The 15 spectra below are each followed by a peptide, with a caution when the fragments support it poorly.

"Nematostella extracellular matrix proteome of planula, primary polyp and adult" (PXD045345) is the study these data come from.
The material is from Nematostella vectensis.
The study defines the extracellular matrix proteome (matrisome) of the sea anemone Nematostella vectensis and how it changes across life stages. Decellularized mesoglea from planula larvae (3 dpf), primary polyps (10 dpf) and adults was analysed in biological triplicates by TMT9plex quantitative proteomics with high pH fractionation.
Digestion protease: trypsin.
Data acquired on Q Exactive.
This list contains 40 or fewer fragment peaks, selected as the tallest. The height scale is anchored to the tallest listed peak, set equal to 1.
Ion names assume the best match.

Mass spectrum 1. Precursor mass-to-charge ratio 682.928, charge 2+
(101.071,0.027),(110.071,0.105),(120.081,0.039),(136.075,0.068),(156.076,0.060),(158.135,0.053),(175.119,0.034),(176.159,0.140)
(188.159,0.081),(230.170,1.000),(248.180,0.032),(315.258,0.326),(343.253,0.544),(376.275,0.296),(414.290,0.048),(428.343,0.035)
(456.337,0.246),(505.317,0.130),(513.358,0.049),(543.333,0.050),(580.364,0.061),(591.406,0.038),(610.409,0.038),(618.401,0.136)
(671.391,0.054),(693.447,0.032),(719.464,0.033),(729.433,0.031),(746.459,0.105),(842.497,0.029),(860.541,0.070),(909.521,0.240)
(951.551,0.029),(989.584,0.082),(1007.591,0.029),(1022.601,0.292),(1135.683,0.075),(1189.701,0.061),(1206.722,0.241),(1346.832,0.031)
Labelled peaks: 230.170: tag ion, 343.253: b1, 315.258: a1, 376.275: y1, 580.364: y3, 671.391: b4, 543.333: b3, 414.290: b2, 120.081: immonium F, 693.447: y4, 101.071: immonium Q
Peptide candidates:
- [TMT6plex]-IAEQLGFK[TMT6plex] at M+1 (prob. 90%)
Organism: Nematostella vectensis

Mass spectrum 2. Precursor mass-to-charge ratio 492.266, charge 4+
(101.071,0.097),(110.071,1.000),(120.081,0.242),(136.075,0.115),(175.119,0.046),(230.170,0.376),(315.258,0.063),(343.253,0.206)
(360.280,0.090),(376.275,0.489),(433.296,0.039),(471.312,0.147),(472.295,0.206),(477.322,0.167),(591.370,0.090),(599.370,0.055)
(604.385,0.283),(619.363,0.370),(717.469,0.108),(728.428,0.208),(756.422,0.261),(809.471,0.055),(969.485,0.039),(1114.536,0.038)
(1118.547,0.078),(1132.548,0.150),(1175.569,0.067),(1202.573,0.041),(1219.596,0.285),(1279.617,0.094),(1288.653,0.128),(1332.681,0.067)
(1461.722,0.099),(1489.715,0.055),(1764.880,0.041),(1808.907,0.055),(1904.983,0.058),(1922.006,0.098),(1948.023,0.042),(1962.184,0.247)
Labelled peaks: 376.275: y1, 230.170: tag ion, 120.081: immonium F, 728.428: b4-H2O, 343.253: b1, 477.322: y2, 471.312: b2, 136.075: immonium Y, 1461.722: a10, 101.071: immonium Q, 315.258: a1, 599.370: b3, 1489.715: b10
Peptide candidates:
- [TMT6plex]-LQQFYAQTLETK[TMT6plex] with a calcium ion in place of two protons (+37.947 Da) (unlocalised) (prob. 40%)

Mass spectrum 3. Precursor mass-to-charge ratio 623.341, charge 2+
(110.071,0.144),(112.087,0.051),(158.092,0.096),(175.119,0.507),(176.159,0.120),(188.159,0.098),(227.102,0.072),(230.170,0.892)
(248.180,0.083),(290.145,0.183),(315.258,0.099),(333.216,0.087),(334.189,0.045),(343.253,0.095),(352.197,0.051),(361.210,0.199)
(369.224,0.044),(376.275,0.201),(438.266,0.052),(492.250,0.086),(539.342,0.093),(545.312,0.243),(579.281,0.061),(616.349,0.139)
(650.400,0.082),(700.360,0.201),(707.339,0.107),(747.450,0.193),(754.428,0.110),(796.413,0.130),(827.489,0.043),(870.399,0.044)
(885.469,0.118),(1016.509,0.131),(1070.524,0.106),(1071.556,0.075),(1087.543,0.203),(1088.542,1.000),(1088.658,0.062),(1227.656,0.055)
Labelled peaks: 230.170: tag ion, 175.119: y1, 545.312: b3, 700.360: y6, 290.145: y2, 616.349: b4, 315.258: a1, 158.092: y1-NH3, 343.253: b1, 112.087: immonium R-NH3
Peptide candidates:
- [TMT6plex]-ISDAPLEDR at M+1 (prob. 99%)
Organism: Nematostella vectensis

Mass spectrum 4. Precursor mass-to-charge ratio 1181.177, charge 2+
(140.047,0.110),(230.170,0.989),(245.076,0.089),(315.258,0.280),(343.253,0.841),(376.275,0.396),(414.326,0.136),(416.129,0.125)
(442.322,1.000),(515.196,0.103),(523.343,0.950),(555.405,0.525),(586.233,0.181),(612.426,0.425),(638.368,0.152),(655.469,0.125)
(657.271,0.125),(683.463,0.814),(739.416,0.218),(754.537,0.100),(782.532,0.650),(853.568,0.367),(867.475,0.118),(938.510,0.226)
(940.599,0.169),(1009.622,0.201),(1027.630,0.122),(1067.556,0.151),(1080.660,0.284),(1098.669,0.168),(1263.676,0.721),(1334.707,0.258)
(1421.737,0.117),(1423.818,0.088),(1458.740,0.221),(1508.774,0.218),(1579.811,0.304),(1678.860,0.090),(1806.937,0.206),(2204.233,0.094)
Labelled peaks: 442.322: b2, 230.170: tag ion, 523.343: y2, 343.253: b1, 683.463: b5, 1263.676: y9, 782.532: b6, 555.405: b3, 612.426: b4, 376.275: y1, 853.568: b7, 1579.811: y13, 1080.660: b10-H2O, 315.258: a1, 1334.707: y10, 938.510: y6, 1508.774: y12, 739.416: y4, 1806.937: y16, 1009.622: b9-H2O, 940.599: b8, 1098.669: b10, 638.368: y3, 1067.556: y7, 414.326: a2, 655.469: a5, 1027.630: b9, 867.475: y5, 1421.737: y11, 754.537: a6, 1423.818: b13
Peptide candidates:
- [TMT6plex]-LVIGAVASSAPVEAQTDFK[TMT6plex] (prob. 99%)
Organism: Nematostella vectensis

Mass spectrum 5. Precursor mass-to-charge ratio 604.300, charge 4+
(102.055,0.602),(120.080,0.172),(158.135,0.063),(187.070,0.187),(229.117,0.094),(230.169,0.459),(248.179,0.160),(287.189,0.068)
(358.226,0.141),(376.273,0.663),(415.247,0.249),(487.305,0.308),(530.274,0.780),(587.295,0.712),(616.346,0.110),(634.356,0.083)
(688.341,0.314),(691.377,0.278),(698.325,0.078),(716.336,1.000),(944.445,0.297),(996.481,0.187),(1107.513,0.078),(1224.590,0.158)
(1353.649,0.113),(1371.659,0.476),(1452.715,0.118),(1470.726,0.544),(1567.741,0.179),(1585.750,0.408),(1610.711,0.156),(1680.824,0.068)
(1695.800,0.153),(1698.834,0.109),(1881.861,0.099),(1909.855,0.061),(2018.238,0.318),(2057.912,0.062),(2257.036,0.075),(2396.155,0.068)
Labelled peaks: 716.336: b6, 530.274: b4, 587.295: b5, 376.273: y1, 102.055: immonium E, 1470.726: y11, 1371.659: y10, 230.169: tag ion, 1585.750: y12, 688.341: a6, 487.305: y2-H2O, 944.445: b8, 691.377: y4, 415.247: b3, 187.070: internal GE, 1567.741: y12-H2O, 120.080: immonium F, 1224.590: y9, 1610.711: b14, 358.226: b2, 1452.715: y11-H2O, 1353.649: y10-H2O, 616.346: y3-H2O, 1698.834: y13, 1881.861: a17, 229.117: internal LD, 634.356: y3, 1107.513: y8-H2O, 698.325: b6-H2O, 1680.824: y13-H2O, 287.189: b1, 1909.855: b17
Peptide candidates:
- [TMT6plex]-GAGDGELDVFVEGPLGEEK[TMT6plex] and a calcium ion in place of two protons (+37.947 Da), position not fixed by the fragments (prob. 90%)
Organism: Nematostella vectensis

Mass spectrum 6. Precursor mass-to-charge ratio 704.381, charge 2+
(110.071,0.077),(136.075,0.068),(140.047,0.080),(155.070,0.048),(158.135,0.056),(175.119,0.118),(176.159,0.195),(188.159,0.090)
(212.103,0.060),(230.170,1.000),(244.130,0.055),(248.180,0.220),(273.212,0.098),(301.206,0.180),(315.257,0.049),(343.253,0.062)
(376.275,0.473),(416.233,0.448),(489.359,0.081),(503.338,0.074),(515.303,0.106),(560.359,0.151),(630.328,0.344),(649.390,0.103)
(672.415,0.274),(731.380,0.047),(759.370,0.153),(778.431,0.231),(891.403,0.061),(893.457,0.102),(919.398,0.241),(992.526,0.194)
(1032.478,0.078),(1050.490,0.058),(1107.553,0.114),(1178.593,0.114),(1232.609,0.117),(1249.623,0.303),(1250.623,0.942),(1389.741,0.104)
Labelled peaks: 230.170: tag ion, 376.275: y1, 416.233: b2, 630.328: b4, 919.398: b6, 778.431: y4, 992.526: y6, 301.206: b1, 759.370: b5, 1107.553: y7, 515.303: b3, 649.390: y3, 893.457: y5, 273.212: a1, 489.359: y2, 1032.478: b7, 891.403: a6, 731.380: a5
Peptide candidates:
- [TMT6plex]-ADVDEC[Carbamidomethyl]IK[TMT6plex] (prob. 99%)
Organism: Nematostella vectensis

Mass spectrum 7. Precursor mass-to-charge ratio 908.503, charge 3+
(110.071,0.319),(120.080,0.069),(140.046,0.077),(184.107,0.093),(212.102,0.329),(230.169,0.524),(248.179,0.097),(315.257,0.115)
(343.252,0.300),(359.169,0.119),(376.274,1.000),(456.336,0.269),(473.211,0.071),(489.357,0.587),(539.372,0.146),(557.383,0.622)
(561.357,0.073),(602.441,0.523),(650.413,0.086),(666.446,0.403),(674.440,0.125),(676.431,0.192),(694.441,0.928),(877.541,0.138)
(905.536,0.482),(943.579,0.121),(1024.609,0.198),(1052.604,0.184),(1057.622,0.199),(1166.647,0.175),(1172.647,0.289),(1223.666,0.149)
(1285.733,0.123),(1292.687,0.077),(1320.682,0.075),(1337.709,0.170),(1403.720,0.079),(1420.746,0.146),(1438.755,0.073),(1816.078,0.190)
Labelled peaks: 376.274: y1, 694.441: b4, 557.383: b3, 489.357: y2, 230.169: tag ion, 602.441: y3, 905.536: b6, 666.446: a4, 212.102: internal PN, 110.071: immonium H, 343.252: b1, 1172.647: y8, 456.336: b2, 1057.622: y7, 1024.609: a7, 676.431: b4-H2O, 1052.604: b7, 1166.647: b8, 1337.709: b10, 1223.666: b9, 1420.746: b11-H2O, 539.372: b3-H2O, 877.541: a6, 1285.733: y9, 943.579: y6, 359.169: internal PNF, 315.257: a1, 184.107: internal PN-CO, 1320.682: b10-NH3, 1438.755: b11, 473.211: internal PNFN, 120.080: immonium F
Peptide candidates:
- [TMT6plex]-IITHPNFNGNTLDND[Dehydrated]IMLIK[TMT6plex] (prob. 85%)
Organism: Sus scrofa

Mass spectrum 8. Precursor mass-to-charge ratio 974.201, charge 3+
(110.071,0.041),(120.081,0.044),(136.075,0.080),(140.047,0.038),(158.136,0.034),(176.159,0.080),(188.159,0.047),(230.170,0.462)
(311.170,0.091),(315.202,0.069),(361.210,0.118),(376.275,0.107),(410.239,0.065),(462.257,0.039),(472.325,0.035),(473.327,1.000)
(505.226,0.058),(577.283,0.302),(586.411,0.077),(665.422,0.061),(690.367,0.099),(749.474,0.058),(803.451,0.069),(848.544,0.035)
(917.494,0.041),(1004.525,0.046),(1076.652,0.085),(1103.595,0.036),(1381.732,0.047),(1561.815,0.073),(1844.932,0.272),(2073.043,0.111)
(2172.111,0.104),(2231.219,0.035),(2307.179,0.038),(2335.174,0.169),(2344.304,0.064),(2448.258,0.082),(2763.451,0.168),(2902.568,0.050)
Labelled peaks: 473.327: y2, 230.170: tag ion, 577.283: b3, 1844.932: b15, 2335.174: b19, 361.210: b1, 2073.043: b17, 376.275: y1, 2172.111: b18, 690.367: b4, 1076.652: y7, 2448.258: b20, 136.075: immonium Y, 586.411: y3, 1561.815: b12, 803.451: b5, 2344.304: y19, 749.474: y4, 1004.525: b7, 917.494: b6, 462.257: b2, 2307.179: a19, 1103.595: b8, 848.544: y5, 2231.219: y18
Peptide candidates:
- [TMT6plex]-MTDILNSVSSQRPADVEVYIPK[TMT6plex] (prob. 75%)

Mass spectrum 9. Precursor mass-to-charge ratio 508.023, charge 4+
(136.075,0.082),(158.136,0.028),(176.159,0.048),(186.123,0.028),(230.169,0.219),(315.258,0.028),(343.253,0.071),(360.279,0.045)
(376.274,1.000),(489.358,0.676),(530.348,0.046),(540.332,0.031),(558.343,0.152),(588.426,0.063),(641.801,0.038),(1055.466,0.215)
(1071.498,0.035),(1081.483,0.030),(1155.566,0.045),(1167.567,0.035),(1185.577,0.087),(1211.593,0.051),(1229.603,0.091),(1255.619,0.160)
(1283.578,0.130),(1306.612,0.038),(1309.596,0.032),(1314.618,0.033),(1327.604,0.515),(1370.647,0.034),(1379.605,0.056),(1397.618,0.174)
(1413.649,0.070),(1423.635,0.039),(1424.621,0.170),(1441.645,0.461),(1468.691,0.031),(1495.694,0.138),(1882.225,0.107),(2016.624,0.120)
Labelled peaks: 376.274: y1, 489.358: y2, 1327.604: b9, 1441.645: b10, 230.169: tag ion, 1424.621: b10-NH3, 558.343: b3, 343.253: b1, 1413.649: a10, 588.426: y3, 530.348: a3, 1423.635: b10-H2O, 1309.596: b9-H2O, 540.332: b3-H2O, 1081.483: b7-H2O, 315.258: a1
Peptide candidates:
- [TMT6plex]-LQSIC[Carbamidomethyl]ETLDNVIK[TMT6plex] with a calcium ion in place of two protons (+37.947 Da) (unlocalised) (prob. 90%)
Organism: Nematostella vectensis

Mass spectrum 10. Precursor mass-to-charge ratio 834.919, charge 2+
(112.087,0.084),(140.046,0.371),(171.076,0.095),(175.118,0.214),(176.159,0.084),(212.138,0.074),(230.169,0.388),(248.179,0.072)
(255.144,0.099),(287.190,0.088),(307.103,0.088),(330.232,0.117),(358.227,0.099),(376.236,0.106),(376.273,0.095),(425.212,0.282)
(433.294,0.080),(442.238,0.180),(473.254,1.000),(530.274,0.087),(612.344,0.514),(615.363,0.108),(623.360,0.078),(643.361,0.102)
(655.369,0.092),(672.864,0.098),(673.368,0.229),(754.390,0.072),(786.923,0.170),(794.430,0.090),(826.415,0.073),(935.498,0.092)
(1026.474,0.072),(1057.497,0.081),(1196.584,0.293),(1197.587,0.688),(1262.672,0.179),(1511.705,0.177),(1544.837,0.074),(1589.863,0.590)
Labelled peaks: 473.254: b3, 612.344: y6, 230.169: tag ion, 1196.584: y12, 425.212: y4-NH3, 175.118: y1, 442.238: y4, 330.232: a2, 615.363: a5, 643.361: b5, 255.144: y2-NH3, 358.227: b2, 171.076: internal P[Oxidation]G, 287.190: b1, 530.274: b4, 112.087: immonium R-NH3, 1057.497: b9, 1026.474: y10
Peptide candidates:
- [TMT6plex]-GADGLP[Oxidation]GEDGIP[Oxidation]GPR (prob. 75%)

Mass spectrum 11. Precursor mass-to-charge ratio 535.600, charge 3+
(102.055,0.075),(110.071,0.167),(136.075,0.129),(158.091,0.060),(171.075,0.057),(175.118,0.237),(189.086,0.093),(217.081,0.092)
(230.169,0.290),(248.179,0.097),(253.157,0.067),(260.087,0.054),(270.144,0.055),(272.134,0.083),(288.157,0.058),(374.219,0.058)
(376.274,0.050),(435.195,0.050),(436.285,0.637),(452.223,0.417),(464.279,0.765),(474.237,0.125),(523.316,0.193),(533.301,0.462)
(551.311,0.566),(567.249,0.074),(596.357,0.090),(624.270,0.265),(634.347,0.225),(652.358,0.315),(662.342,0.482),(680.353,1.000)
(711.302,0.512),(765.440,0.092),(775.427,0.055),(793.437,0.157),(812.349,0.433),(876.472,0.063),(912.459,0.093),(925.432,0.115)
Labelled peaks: 680.353: b4, 464.279: b2, 436.285: a2, 551.311: b3, 711.302: y6, 662.342: b4-H2O, 533.301: b3-H2O, 812.349: y7, 452.223: y3, 652.358: a4, 230.169: tag ion, 624.270: y5, 175.118: y1, 523.316: a3, 110.071: immonium H, 793.437: b5, 136.075: immonium Y, 925.432: y8, 189.086: internal TS, 217.081: internal SE, 765.440: a5, 272.134: y2-NH3, 102.055: immonium E, 567.249: y4, 876.472: b6-H2O, 158.091: y1-NH3, 171.075: internal TS-H2O, 775.427: b5-H2O, 260.087: internal SGD, 435.195: y3-NH3
Peptide candidates:
- [TMT6plex]-PHSELTSGDYNR (prob. 99%)
Organism: Nematostella vectensis

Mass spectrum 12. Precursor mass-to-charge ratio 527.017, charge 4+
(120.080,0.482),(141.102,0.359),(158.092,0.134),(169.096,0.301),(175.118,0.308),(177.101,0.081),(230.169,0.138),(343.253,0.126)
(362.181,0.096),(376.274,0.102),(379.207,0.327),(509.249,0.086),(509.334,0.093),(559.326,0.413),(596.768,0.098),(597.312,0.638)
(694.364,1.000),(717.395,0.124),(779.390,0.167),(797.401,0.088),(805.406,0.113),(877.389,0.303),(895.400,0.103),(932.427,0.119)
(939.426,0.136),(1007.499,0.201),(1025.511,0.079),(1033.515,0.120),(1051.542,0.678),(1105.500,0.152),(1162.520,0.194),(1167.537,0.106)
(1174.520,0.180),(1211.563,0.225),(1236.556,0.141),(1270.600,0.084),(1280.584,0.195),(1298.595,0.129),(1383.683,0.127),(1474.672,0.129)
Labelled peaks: 694.364: y6, 597.312: y5, 120.080: immonium F, 559.326: b3, 141.102: internal PA-CO, 379.207: y3, 175.118: y1, 169.096: internal PA, 1211.563: b9, 1280.584: b10-H2O, 230.169: tag ion, 158.092: y1-NH3, 1298.595: b10, 343.253: b1, 717.395: b5, 362.181: y3-NH3, 509.249: y4-NH3, 1270.600: a10
Peptide candidates:
- [TMT6plex]-LTDTGIDLDSIPAFGFR and a potassium ion in place of a proton (+37.956 Da), position not fixed by the fragments (prob. 90%)
Organism: Nematostella vectensis

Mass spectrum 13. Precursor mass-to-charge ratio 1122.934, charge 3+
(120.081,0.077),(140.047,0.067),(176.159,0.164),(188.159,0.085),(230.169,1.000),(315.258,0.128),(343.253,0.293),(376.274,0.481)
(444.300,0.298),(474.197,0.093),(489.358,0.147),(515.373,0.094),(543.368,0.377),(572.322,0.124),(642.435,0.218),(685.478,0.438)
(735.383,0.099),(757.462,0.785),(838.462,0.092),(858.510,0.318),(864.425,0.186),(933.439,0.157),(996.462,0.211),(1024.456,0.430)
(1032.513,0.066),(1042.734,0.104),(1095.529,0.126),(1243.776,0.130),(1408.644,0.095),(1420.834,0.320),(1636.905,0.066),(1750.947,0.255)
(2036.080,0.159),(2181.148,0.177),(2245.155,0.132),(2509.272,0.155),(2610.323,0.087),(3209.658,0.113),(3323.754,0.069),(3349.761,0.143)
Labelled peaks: 230.169: tag ion, 757.462: b5, 376.274: y1, 685.478: y4, 543.368: b3, 1420.834: y7, 858.510: b6, 444.300: b2, 343.253: b1, 1750.947: y10, 642.435: b4, 2036.080: y13, 2509.272: y18, 489.358: y2, 1243.776: y6-NH3, 315.258: a1, 1042.734: y5, 515.373: a3, 474.197: internal PGFGD, 2610.323: y19, 120.081: immonium F, 1636.905: y9
Peptide candidates:
- [TMT6plex]-LTVVDTPGFGDAVDNTDC[Carbamidomethyl]W[Dioxidation]K[TMT6plex]PVIK[TMT6plex] (prob. 90%)
Organism: Nematostella vectensis

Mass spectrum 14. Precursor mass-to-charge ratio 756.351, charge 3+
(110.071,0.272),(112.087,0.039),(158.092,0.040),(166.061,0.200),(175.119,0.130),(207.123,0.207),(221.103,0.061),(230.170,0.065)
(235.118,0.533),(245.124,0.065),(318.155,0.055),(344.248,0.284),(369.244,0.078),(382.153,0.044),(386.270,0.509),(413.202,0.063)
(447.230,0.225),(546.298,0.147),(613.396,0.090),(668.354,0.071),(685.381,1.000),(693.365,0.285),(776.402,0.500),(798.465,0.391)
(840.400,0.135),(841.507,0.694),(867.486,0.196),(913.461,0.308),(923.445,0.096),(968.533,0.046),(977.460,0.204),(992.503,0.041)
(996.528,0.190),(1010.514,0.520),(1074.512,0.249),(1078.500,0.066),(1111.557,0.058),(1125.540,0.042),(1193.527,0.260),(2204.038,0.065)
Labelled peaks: 685.381: b4, 235.118: internal PH, 1010.514: y10-CH4SO, 386.270: b1, 776.402: y8-CH4SO, 798.465: b5, 913.461: y9-CH4SO, 693.365: y7, 110.071: immonium H, 1193.527: b8, 1074.512: y10, 447.230: y5, 207.123: internal PH-CO, 977.460: y9, 546.298: y6, 840.400: y8, 175.119: y1, 668.354: b4-NH3, 1078.500: b7, 230.170: tag ion, 245.124: y2-NH3, 413.202: internal PSDI, 382.153: internal PHM[Oxidation], 1125.540: y11-CH4SO, 158.092: y1-NH3, 112.087: immonium R-NH3
Peptide candidates:
- [TMT6plex]-RPSDIC[Trioxidation]EDPHM[Oxidation]FVGGASR (prob. 85%)
Organism: Nematostella vectensis

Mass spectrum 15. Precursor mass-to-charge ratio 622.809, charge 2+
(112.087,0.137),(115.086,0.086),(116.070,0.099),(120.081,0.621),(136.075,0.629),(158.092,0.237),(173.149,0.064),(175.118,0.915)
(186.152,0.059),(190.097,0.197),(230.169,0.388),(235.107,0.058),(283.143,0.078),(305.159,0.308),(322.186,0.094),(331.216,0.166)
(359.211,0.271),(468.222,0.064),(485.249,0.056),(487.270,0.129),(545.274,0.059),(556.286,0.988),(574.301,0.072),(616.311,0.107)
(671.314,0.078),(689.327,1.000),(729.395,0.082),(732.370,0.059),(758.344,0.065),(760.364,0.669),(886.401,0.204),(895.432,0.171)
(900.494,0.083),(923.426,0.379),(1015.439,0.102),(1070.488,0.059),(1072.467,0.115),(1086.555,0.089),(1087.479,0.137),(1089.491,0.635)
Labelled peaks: 689.327: b4, 556.286: y4, 175.118: y1, 760.364: b5, 136.075: immonium Y, 120.081: immonium F, 230.169: tag ion, 923.426: b6, 305.159: y2-NH3, 359.211: b1, 158.092: y1-NH3, 886.401: y7, 895.432: a6, 331.216: a1, 112.087: immonium R-NH3, 487.270: b2, 322.186: y2, 671.314: y5, 574.301: b3, 758.344: y6, 468.222: y3-NH3, 1070.488: b7, 732.370: a5, 235.107: internal AY, 485.249: y3
Peptide candidates:
- [TMT6plex]-EQSN[Deamidated]AYFR (prob. 99%)
Organism: Nematostella vectensis